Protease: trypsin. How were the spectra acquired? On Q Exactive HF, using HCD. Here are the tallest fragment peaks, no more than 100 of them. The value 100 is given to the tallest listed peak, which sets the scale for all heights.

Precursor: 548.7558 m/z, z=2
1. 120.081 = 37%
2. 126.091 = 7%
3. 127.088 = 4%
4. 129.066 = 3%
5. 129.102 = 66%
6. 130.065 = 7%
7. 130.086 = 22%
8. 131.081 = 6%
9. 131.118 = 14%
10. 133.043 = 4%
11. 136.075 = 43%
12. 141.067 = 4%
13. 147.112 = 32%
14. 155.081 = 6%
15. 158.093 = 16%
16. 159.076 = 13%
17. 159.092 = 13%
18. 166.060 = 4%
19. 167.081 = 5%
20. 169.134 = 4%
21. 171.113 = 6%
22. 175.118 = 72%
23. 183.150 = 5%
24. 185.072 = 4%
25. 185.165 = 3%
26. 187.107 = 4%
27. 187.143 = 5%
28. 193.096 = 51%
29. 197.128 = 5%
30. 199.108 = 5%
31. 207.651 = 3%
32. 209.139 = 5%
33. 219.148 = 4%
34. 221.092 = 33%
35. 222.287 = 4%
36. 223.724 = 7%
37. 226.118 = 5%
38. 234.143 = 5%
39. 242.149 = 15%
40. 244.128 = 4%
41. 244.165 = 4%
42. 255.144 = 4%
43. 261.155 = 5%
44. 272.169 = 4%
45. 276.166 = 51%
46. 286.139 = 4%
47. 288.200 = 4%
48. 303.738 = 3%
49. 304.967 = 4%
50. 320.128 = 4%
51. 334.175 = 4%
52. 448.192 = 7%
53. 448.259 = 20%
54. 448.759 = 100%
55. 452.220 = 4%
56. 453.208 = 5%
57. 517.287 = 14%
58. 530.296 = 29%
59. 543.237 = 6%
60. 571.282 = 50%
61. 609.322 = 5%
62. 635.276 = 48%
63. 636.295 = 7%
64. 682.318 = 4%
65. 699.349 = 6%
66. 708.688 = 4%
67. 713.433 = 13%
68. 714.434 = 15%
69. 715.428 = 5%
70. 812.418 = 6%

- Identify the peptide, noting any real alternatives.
  GYLQPM(+15.99)DTR (0.95)

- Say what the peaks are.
  136.075: Y immonium | 158.093: y1-NH3 | 175.118: y1 | 193.096: a2 | 221.092: b2 | 276.166: y2 | 334.175: b3 | 571.282: y5-CH4SO | 635.276: y5 | 812.418: y7-CH4SO